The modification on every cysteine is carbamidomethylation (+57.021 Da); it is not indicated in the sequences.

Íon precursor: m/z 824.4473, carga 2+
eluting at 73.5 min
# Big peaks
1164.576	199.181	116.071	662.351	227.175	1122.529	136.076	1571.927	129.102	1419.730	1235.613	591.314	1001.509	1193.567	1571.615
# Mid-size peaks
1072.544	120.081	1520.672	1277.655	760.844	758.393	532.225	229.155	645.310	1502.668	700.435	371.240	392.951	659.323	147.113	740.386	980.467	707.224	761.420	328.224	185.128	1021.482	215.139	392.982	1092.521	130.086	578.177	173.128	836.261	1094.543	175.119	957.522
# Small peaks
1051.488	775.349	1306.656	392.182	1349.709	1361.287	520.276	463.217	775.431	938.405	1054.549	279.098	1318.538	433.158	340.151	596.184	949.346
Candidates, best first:
1. ILTSDEVKDYLAAIP | very high, 99%
Modified residues: none
Elemental formula: C75H122N16O25
Precursor mass error: +2.0 ppm
Bonds covered: 9 of 14
Protein's organism: Schistosoma mansoni
Order not fixed by the main ion series: S4-E6, K8-D9
Fragment ions: [(1164.576, "b10+"), (199.181, "a2+"), (116.071, "y1+"), (227.175, "b2+"), (136.076, "imm(Y)"), (1419.730, "b13+"), (1001.509, "b9+"), (1277.655, "b11+"), (758.393, "b7+"), (229.155, "y2+"), (659.323, "b6+"), (740.386, "b7-H2O+"), (328.224, "b3+"), (392.182, "int(DYL)"), (520.276, "int(KDYL)"), (463.217, "int(DYLA)"), (433.158, "int(TSDE)")]

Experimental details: Species sampled: Schistosoma mansoni. Recorded for this sample: material: esophageal fragment; time: adult, 45 days after mouse infection. For digestion, trypsin was used.